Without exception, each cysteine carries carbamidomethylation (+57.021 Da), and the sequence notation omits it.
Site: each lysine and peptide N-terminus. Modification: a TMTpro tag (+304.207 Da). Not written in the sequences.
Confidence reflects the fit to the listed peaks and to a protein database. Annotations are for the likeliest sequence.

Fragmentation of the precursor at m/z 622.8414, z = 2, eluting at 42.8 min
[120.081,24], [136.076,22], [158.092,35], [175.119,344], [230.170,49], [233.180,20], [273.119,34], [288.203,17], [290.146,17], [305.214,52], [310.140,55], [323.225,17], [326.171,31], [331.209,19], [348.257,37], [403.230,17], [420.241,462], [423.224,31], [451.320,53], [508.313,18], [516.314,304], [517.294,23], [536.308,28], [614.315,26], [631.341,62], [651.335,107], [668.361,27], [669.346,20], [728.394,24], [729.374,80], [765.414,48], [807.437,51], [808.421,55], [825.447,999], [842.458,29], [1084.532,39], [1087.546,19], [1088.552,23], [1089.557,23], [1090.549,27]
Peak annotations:
ion	m/z
y1 +R	175.119
y2 +D	290.146
y3 +L	403.230
y4 +L	516.314
y5 +D	631.341
y6 +P	728.394
y7 +P	825.447
b1 +D	420.241
b2 +P	517.294
b4 +PD	729.374
b5 +L	842.458
y1-NH3	158.092
y2-NH3	273.119
y5-NH3	614.315
y7-H2O	807.437
y7-NH3	808.421
internal PPD	310.140
internal PDL	326.171
internal PPDL	423.224
internal PPDLL	536.308
internal PPDLLD	651.335
tag ion	305.214
Peptide call: DPPDLLDR (99%)
Modified residues: only the fixed ones; Precursor mass error: -4.1 ppm; Bonds covered: 7 of 7; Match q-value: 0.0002; Protein match: Spermatid perinuclear RNA-binding protein (Strbp, Q9JKU6); Species: Rattus norvegicus; Measured neutral mass: 1243.668 Da; Order not shown by the fragments: none

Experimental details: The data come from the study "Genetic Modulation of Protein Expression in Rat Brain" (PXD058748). Organism: Rattus norvegicus. Sample details: material: whole brain. Protein digestion was performed with trypsin. The instrument was Orbitrap Fusion, and the fragmentation method was HCD.